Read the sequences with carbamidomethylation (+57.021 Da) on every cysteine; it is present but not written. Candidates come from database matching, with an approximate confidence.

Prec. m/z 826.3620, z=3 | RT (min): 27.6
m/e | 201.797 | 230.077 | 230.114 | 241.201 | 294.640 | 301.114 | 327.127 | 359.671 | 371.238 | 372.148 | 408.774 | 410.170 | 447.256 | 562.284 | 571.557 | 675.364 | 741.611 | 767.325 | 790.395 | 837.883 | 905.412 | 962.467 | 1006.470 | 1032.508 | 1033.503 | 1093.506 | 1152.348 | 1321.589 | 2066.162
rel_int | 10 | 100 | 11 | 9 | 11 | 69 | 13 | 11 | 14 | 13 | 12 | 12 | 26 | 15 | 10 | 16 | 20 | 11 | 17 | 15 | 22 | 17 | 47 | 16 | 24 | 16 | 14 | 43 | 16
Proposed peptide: DNAAGGPSEQTQGGNSTDDLDGSGVK
Est. probability: 90%
PTMs: none; Theoretical neutral mass: 2476.0586 Da; Share of listed intensity explained: 63%; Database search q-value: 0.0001; Source protein: ATP-binding cassette sub-family F member 1 (TGGT1_318710, A0A125YVQ3); Position in protein: 84-109; Stretches of unproven order: D1-N2, G5-Q12, G13-N15, G22-K26
Peaks accounted for: 230.077 b2, 301.114 b3, 1006.470 y10, 1321.589 y14, 447.256 y5, 905.412 y9, 790.395 y8, 1093.506 y11, 675.364 y7, 562.284 y6, 372.148 b4, 230.114 int(QT)

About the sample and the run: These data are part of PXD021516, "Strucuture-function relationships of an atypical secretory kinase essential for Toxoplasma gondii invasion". The sample was sourced from Toxoplasma gondii GT1. Toxoplasma gondii tachyzoites with the rhoptry kinase RON13 knocked down were compared with parental parasites. RON4 was immunoprecipitated and analysed by mass spectrometry to study the RON complex. The study aims to show how RON13 affects phosphorylation and invasion. Cleavage enzyme: trypsin. Measurements were performed with Q Exactive Plus as the instrument.